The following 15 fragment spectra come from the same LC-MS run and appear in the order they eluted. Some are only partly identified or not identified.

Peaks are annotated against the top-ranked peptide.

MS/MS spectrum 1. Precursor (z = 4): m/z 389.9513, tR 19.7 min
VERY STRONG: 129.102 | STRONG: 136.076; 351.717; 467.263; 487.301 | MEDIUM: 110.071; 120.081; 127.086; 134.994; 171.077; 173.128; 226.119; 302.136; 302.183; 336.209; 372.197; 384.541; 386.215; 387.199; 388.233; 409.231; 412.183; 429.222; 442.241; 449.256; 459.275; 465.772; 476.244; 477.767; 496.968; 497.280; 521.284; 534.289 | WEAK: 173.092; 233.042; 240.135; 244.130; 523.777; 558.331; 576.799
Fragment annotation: 442.241 is y7 2+, 523.777 is y8 2+, 412.183 is b4, 129.102 is y1-H2O, 136.076 is imm Y
Shortlist:
1) PNEAVYTKMM[Oxidation]TKK - 50%
2) PNEAVYTKM[Oxidation]MTKK - 40%

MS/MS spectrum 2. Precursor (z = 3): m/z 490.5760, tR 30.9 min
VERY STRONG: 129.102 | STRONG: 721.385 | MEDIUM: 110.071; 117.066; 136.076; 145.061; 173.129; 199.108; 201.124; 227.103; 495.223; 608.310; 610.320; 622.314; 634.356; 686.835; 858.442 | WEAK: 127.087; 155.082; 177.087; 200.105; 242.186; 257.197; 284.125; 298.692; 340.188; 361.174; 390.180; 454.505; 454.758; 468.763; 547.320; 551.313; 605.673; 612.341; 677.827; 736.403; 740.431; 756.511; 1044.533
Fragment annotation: 547.320 is y5, 634.356 is y6, 721.385 is y7, 858.442 is y8, 1044.533 is y9, 622.314 is y11 2+, 686.835 is y12 2+, 227.103 is b2, 677.827 is y12-H2O 2+, 199.108 is a2, 110.071 is imm H
Shortlist:
1) PEAQWHSSLARTS - 99%
Backbone bonds with an ion: 7 of 12 | Order taken from the database: A3-Q4, L9-S13

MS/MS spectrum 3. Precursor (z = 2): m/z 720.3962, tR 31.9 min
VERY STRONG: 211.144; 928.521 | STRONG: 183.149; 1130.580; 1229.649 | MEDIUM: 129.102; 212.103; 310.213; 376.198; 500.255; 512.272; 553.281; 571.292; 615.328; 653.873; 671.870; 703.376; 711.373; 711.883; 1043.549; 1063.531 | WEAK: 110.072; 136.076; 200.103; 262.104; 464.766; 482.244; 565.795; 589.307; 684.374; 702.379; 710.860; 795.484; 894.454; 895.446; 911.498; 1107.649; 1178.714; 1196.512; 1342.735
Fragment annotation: 262.104 is y2, 703.376 is y6, 928.521 is y8, 464.766 is y8 2+, 1043.549 is y9, 1130.580 is y10, 565.795 is y10 2+, 1229.649 is y11, 615.328 is y11 2+, 1342.735 is y12, 671.870 is y12 2+, 211.144 is b2, 310.213 is b3, 512.272 is b5, 1107.649 is b10, 653.873 is b12 2+, 911.498 is y8-NH3, 183.149 is a2, 711.883 is precursor-NH3 2+, 200.103 is int AQ
Shortlist:
1) PLVSDPKRTIAQD - 99%
Backbone bonds with an ion: 9 of 12 | Order taken from the database: P6-K7, R8-I10

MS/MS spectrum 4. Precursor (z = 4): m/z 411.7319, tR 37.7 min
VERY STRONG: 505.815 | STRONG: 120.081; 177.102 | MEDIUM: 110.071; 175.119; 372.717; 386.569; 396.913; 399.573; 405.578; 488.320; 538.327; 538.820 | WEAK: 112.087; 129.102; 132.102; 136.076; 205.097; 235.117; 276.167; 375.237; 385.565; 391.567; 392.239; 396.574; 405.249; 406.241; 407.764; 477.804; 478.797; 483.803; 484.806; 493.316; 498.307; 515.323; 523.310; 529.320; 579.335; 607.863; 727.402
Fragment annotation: nothing assigned
Shortlist: unidentified

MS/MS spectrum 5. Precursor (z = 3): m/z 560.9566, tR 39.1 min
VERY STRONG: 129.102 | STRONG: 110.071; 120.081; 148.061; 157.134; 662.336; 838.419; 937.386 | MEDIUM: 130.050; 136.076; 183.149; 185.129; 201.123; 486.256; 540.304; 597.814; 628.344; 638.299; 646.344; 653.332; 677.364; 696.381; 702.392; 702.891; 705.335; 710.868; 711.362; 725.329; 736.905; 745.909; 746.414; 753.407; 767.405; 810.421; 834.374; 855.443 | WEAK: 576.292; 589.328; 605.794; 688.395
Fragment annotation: 148.061 is y1, 638.299 is b6, 725.329 is b7, 838.419 is b8, 540.304 is b10 2+, 597.814 is b11 2+, 662.336 is b12 2+, 710.868 is b13 2+, 767.405 is b14 2+, 130.050 is y1-H2O, 653.332 is b12-H2O 2+, 810.421 is a8, 486.256 is int KIDE, 110.071 is imm H
Shortlist:
1) RHESGASIKIDEPLE - 99%
Backbone bonds with an ion: 8 of 14 | Order taken from the database: R1-A6, K9-I10
Probable second peptide in the scan: ALCEENMRGV, charge 2, m/z 561.26; its peaks: 185.129 is b2, 576.292 is y5, 705.335 is y6, 834.374 is y7, 937.386 is y8

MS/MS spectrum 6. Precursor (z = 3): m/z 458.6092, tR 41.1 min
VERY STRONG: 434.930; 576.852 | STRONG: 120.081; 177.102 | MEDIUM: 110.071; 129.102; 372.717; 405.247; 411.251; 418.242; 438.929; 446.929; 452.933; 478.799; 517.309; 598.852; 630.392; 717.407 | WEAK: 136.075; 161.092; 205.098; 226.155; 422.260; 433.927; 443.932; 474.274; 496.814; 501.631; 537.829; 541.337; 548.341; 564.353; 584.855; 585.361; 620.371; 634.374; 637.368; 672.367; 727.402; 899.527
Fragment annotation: 161.092 is y2, 418.242 is y4, 517.309 is y5, 630.392 is y6, 422.260 is y8 2+, 585.361 is y11 2+, 205.098 is b2, 372.717 is b7 2+, 478.799 is b9 2+, 548.341 is y10-NH3 2+, 576.852 is y11-NH3 2+, 727.402 is b7-NH3, 598.852 is b11-NH3 2+, 634.374 is b12-NH3 2+, 177.102 is a2, 452.933 is precursor-NH3 3+, 120.081 is imm F
Shortlist:
1) GFGRIGRLVTRAA - 99%
Backbone bonds with an ion: 6 of 12 | Order taken from the database: G1-F2, G3-I5, G6-R7, T10-R11

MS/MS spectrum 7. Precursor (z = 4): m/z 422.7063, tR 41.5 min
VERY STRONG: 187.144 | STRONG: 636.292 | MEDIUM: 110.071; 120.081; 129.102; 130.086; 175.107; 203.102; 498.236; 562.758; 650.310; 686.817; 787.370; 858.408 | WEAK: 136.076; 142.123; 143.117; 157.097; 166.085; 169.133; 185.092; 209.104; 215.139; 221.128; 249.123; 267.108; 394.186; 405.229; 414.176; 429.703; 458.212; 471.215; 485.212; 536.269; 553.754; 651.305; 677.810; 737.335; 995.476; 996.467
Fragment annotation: 249.123 is y2, 405.229 is y3, 536.269 is y4, 650.310 is y5, 787.370 is y6, 394.186 is y6 2+, 858.408 is y7, 429.703 is y7 2+, 995.476 is y8, 498.236 is y8 2+, 562.758 is y9 2+, 636.292 is y10 2+, 686.817 is y11 2+, 458.212 is y11 3+, 737.335 is y12 2+, 215.139 is b2, 553.754 is y9-H2O 2+, 677.810 is y11-H2O 2+, 187.144 is a2, 175.107 is int TT-CO, 185.092 is int TT-H2O, 203.102 is int TT, 209.104 is int HA, 267.108 is int EH, 414.176 is int FEH, 485.212 is int FEHA, 110.071 is imm H, 120.081 is imm F
Shortlist:
1) TITTFEHAHNMRVM - 99%
Backbone bonds with an ion: 11 of 13 | Order taken from the database: T1-I2, V13-M14

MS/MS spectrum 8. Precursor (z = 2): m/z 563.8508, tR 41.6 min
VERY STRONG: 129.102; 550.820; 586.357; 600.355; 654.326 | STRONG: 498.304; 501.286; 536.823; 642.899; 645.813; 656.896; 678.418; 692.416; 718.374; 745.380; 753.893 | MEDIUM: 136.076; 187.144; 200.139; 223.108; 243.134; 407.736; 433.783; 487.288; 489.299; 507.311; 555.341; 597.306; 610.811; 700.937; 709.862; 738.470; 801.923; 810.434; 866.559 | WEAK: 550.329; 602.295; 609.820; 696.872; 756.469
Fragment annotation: 738.470 is b6, 866.559 is b7, 433.783 is b7 2+, 498.304 is b8 2+, 243.134 is y2-H2O, 489.299 is b8-H2O 2+, 555.341 is precursor-NH3 2+
Shortlist:
1) [Acetyl]-ALKRINKEL - 90%
Backbone bonds with an ion: 3 of 8 | Order taken from the database: A1-N6

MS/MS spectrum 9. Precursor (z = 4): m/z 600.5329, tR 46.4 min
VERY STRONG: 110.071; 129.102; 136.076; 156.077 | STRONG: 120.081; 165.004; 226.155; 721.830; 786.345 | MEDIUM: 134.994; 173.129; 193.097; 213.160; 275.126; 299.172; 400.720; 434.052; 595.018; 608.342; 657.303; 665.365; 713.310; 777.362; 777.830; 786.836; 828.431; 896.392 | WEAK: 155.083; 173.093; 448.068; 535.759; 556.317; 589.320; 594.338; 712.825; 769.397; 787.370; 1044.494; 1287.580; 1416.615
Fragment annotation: 156.077 is y1, 535.759 is y8 2+, 657.303 is y10 2+, 721.830 is y11 2+, 786.345 is y12 2+, 896.392 is y14 2+, 226.155 is b2, 608.342 is b6, 665.365 is b7, 828.431 is b8, 275.126 is y2-H2O, 712.825 is y11-H2O 2+, 713.310 is y11-NH3 2+, 777.830 is y12-NH3 2+, 155.083 is int GP, 110.071 is imm H, 120.081 is imm F, 136.076 is imm Y
Shortlist:
1) PKGPVEGYEENEEFLRTMHH - 90%
Backbone bonds with an ion: 8 of 19 | Order taken from the database: P1-K2, G3-E6, N11-E12, E13-H19

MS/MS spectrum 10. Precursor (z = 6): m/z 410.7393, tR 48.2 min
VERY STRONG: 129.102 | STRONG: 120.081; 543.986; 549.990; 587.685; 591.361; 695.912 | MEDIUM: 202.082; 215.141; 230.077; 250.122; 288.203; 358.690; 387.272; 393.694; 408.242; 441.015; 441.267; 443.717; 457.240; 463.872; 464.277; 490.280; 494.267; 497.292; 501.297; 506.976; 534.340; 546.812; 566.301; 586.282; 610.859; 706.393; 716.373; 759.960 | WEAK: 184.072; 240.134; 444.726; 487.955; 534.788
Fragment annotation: 546.812 is y8 2+, 610.859 is y9 2+, 695.912 is y11 2+, 464.277 is y11 3+, 759.960 is y12 2+, 506.976 is y12 3+, 549.990 is y13 3+, 587.685 is y14 3+, 457.240 is b5, 586.282 is b6, 129.102 is y1-H2O, 240.134 is b3-NH3, 120.081 is b3-H2O 2+
Shortlist:
1) GAKAEEILEKGLKVREYELRK - 90%
Backbone bonds with an ion: 8 of 20 | Order taken from the database: G1-E5, G11-L12, V14-K21

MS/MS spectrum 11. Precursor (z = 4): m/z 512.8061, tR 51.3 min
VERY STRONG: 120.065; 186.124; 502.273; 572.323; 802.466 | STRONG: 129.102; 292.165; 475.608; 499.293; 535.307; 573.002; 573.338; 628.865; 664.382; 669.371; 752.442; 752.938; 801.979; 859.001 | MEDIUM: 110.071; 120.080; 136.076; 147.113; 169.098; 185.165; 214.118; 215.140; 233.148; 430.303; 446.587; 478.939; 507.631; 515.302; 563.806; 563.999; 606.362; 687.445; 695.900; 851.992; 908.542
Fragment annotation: 120.065 is y1, 233.148 is y2, 214.118 is b2, 752.938 is b14 2+, 802.466 is b15 2+, 535.307 is b15 3+, 859.001 is b16 2+, 573.002 is b16 3+, 908.542 is b17 2+, 215.140 is y2-H2O, 186.124 is a2, 120.080 is imm F, 573.338 is b16 3+ 13C
Shortlist:
1) NVGKARGFFKKGDVVIVLT - 90%
Backbone bonds with an ion: 6 of 18 | Order taken from the database: N1-V2, G3-V14

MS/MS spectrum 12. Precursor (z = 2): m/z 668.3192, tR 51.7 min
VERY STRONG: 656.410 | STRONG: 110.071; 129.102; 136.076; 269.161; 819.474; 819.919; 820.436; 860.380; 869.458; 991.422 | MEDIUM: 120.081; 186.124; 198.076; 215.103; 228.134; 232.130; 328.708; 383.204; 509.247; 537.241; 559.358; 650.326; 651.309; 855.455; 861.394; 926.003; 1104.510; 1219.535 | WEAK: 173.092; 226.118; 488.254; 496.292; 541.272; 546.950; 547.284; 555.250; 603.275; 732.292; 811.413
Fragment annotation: 232.130 is y2, 488.254 is b4, 603.275 is b5, 860.380 is b7, 991.422 is b8, 1104.510 is b9, 215.103 is y2-NH3
Shortlist:
1) MKEVDEQMLNV - 99%
Backbone bonds with an ion: 5 of 10 | Order taken from the database: M1-V4, E6-Q7, N10-V11

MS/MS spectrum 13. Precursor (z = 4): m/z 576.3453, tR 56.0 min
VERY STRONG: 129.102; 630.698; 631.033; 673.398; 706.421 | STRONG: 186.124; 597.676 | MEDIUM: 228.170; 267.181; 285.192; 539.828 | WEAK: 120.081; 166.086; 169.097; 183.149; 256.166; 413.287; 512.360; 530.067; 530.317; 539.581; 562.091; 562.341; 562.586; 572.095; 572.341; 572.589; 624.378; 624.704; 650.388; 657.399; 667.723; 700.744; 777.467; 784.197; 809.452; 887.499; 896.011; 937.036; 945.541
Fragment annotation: 166.086 is y1, 777.467 is y7, 896.011 is y17 2+, 597.676 is y17 3+, 945.541 is y18 2+, 630.698 is y18 3+, 673.398 is y19 3+, 706.421 is y20 3+, 530.067 is y20 4+, 562.091 is y21 4+, 186.124 is b2, 285.192 is b3, 413.287 is b4, 512.360 is b5, 650.388 is y12-NH3 2+, 809.452 is y15-NH3 2+, 887.499 is y17-NH3 2+, 937.036 is y18-NH3 2+, 169.097 is b2-NH3, 267.181 is b3-H2O, 572.095 is precursor-NH3 4+, 228.170 is int KV, 256.166 is int VGV, 120.081 is imm F, 530.317 is y20 4+ 13C, 562.341 is y21 4+ 13C, 572.341 is precursor-NH3 4+ 13C, 572.589 is precursor-NH3 4+ 13C2, 631.033 is y18 3+ 13C
Shortlist:
1) GKVKVGVNGFGRIGRLVTRAAF - 90%
Backbone bonds with an ion: 7 of 21 | Order taken from the database: G6-R15, L16-A21

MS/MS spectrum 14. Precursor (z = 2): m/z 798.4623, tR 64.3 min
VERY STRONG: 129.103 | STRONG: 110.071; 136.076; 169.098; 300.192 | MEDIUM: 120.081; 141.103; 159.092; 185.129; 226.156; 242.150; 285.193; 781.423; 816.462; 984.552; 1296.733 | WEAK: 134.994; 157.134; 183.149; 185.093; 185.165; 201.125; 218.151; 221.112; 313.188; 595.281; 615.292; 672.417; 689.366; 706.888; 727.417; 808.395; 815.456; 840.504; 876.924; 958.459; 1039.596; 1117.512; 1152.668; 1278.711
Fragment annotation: 300.192 is y3, 185.129 is b2, 242.150 is b3, 313.188 is b4, 1039.596 is b11, 1296.733 is b14, 157.134 is a2, 285.193 is a4, 136.076 is imm Y
Shortlist:
1) LAGAPAPKAYVLGSPAL - 90%
Backbone bonds with an ion: 5 of 16 | Order taken from the database: L1-A2, P5-V11, L12-S14, P15-L17

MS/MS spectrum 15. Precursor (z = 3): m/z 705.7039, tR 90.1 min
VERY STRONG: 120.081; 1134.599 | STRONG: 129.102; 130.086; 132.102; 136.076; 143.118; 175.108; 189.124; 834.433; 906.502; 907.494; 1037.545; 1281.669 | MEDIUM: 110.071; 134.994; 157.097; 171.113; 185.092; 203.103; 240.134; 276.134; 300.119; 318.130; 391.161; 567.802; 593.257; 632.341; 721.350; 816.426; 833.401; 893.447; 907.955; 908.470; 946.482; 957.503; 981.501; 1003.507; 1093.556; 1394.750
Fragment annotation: 132.102 is y1, 189.124 is y2, 906.502 is y8, 1037.545 is y9, 1134.599 is y10, 567.802 is y10 2+, 1281.669 is y11, 1394.750 is y12, 203.103 is b2, 318.130 is b3, 593.257 is b5, 721.350 is b6, 834.433 is b7, 981.501 is b8, 171.113 is y2-H2O, 185.092 is b2-H2O, 300.119 is b3-H2O, 816.426 is b7-H2O, 175.108 is a2, 276.134 is int FQ, 391.161 is int DFQ, 120.081 is imm F, 136.076 is imm Y
Shortlist:
1) TTDFQKIFPMGDRLYIGL - 99%
Backbone bonds with an ion: 10 of 17 | Order taken from the database: F4-Q5, G11-I16

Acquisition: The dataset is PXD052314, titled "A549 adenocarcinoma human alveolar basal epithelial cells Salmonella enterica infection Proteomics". Species in the dataset: Escherichia coli and Homo sapiens. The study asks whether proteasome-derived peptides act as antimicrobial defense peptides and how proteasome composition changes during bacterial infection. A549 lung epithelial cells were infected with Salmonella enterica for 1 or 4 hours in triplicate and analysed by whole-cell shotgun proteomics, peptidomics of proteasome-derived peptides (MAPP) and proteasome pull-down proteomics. The peptides under study were measured in the absence of a protease digestion step. For these measurements the instrument was Orbitrap Exploris 480 and fragmentation was done by HCD.